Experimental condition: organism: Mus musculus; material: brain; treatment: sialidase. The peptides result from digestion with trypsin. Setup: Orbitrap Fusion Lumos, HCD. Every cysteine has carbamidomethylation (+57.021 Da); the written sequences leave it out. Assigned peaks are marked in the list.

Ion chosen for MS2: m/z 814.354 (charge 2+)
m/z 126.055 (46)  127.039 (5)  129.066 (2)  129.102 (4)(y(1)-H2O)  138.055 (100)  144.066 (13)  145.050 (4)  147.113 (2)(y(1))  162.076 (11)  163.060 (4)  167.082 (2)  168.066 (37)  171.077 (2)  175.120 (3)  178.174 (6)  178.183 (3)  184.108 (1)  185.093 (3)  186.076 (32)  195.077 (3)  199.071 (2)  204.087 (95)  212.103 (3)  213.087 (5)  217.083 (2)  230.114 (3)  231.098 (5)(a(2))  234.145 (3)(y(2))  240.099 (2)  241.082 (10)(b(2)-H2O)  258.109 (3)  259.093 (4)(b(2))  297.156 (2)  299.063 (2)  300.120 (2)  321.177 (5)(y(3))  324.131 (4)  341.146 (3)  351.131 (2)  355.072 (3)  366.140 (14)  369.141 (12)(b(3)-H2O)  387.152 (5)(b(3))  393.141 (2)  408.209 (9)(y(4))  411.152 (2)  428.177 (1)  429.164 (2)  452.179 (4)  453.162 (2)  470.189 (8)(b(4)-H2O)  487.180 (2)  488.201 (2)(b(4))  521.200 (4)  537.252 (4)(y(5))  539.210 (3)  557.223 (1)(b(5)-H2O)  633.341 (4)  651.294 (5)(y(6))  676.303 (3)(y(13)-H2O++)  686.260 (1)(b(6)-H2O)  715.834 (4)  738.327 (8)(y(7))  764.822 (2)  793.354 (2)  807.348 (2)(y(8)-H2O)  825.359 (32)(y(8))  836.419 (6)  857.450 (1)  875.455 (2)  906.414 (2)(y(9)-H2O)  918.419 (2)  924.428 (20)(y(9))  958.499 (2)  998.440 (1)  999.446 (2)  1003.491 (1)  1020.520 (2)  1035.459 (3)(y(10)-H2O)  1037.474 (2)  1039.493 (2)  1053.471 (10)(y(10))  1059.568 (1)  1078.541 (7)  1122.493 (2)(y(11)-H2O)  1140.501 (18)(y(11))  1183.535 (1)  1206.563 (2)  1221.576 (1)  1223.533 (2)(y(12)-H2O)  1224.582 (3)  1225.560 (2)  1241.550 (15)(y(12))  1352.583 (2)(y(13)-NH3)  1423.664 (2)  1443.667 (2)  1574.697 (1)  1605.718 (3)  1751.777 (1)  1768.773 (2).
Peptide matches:
  EEQTSEVSSNQ[Deamidated]SSSK (0.95)
Theoretical neutral mass: 1626.6857 Da
Matched intensity: 28%
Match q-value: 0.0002
Protein's organism: Mus musculus
Neutral mass: 1626.693 Da
Residues the ladder does not order: none